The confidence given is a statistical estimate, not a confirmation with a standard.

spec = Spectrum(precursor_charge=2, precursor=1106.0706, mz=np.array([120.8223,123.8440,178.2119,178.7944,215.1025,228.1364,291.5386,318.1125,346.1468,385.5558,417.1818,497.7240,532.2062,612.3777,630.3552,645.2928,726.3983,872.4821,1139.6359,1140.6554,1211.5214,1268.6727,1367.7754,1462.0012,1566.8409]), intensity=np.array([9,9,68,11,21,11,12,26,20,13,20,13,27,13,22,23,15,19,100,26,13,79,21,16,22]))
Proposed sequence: DVMADLAQVEPAVIEAQNAVK, very high
Calculated mass: 2210.1253 Da | Mass error: +0.6 ppm | Backbone bonds with an ion: 10 of 20 | Neutral mass: 2210.127 Da | Residues the ladder does not order: D1-V2, A7-Q8, P11-V13, I14-E15, A16-K21
Assignments: y6 630.36 | y8 872.48 | y11 1139.64 | y12 1268.67 | y13 1367.78 | y15 1566.84 | b2 215.10 | b3 346.15 | b4 417.18 | b5 532.21 | b6 645.29 | int. MAD 318.11

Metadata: Species in the dataset: Spodoptera frugiperda and Trichoplusia ni. Sample details: strain: High Five; material: cells; extract: tryptic peptides, high pH reversed-phase prefractionated; method: MaxQuant Andromeda peak list, HCD FTMS. Enzyme used for proteolysis: trypsin. The software merged each recognised isotope cluster into one peak at charge 1.